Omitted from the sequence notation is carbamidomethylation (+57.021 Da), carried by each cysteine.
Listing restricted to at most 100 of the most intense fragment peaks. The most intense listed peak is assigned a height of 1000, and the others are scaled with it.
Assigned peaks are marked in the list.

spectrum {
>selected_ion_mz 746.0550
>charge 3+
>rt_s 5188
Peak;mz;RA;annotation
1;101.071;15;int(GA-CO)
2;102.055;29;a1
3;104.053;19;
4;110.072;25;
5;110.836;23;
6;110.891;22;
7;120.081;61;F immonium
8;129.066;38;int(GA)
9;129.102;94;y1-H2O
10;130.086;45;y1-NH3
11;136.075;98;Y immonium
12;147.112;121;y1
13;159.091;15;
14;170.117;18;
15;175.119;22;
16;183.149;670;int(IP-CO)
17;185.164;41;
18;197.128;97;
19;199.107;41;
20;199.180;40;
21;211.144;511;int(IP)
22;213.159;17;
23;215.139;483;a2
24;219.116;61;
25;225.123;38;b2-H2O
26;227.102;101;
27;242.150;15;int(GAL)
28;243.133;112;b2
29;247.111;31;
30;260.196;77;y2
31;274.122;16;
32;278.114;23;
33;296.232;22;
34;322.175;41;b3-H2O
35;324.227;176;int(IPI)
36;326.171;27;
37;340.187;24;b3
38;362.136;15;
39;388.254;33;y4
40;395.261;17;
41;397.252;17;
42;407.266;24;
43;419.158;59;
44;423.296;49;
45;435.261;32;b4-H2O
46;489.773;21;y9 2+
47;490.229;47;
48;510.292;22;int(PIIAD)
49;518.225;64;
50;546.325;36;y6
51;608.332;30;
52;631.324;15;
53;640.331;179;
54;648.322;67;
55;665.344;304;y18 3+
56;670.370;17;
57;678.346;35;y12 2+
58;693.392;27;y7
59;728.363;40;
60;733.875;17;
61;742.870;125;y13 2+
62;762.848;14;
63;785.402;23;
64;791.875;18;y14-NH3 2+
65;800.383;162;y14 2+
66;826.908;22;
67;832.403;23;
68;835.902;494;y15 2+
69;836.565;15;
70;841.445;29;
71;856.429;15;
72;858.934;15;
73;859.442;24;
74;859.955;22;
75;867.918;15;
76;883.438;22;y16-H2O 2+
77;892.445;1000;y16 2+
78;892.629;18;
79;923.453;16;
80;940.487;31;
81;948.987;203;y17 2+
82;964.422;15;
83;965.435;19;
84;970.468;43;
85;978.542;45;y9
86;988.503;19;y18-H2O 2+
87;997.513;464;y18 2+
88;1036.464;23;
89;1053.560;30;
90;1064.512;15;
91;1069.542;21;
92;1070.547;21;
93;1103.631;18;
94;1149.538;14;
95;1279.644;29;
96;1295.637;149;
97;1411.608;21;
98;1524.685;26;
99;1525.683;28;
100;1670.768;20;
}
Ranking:
1. EIPIIADEYVDREFGTGALK 0.99
Mods: none
Elemental formula: C101H158N24O33
Monoisotopic mass: 2235.1423 Da
Error: +0.4 ppm
Share of listed intensity explained: 73%
Cleavages seen: 13 of 19
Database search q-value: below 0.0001
Protein: valine--tRNA ligase (AXG93_723s1110, A0A176VBH3)
Observed mass: 2235.143 Da
Residues the ladder does not order: E1-I2, Y9-D11, R12-E13, G15-T16, G17-A18

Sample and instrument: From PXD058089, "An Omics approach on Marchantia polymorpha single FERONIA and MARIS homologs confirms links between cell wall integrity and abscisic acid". The sample analysed here came from Marchantia polymorpha. Enzyme used for proteolysis: trypsin. Mass spectrometer: Q Exactive Plus. Fragmentation method: HCD.